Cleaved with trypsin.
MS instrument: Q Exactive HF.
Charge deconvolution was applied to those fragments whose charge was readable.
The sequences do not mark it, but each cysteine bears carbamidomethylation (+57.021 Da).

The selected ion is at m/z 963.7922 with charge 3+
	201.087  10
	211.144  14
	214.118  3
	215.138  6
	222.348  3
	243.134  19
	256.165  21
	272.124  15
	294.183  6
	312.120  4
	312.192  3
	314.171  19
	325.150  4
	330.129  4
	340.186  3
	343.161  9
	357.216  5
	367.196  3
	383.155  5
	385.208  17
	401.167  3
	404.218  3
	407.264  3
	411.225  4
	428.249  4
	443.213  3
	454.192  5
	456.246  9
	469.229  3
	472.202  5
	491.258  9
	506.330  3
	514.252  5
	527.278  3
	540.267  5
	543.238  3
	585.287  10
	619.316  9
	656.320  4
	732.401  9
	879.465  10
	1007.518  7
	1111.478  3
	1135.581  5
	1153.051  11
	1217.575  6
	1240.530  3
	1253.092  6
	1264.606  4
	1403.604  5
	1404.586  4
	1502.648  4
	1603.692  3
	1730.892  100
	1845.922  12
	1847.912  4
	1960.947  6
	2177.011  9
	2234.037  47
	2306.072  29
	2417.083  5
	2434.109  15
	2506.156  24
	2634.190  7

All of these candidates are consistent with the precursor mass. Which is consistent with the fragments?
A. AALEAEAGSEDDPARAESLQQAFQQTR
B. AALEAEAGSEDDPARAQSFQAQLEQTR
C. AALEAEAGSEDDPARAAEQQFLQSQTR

Select C (AALEAEAGSEDDPARAAEQQFLQSQTR). Compare the matched b and y ions: 17 for A, 16 for B and 23 for C.

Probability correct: 99%
Interpreted peaks: 201.087: int EA | 215.138: int LE-CO | 243.134: int LE | 256.165: b3 | 272.124: int AEA | 312.120: int EAE-H2O | 314.171: int ALE | 330.129: int EAE | 357.216: a4 | 367.196: b4-H2O | 385.208: b4 | 401.167: int EAEA | 404.218: y3 | 428.249: a5 | 443.213: int LEAE | 456.246: b5 | 491.258: y4 | 585.287: b6 | 619.316: y5 | 656.320: b7 | 732.401: y6 | 879.465: y7 | 1007.518: y8 | 1135.581: y9 | 1153.051: y21^2+ | 1217.575: y22^2+ | 1253.092: y23^2+ | 1264.606: y10 | 1730.892: y15 | 1845.922: y16 | 1960.947: y17 | 2177.011: y19 | 2234.037: y20 | 2417.083: y22-NH3 | 2434.109: y22 | 2634.190: y24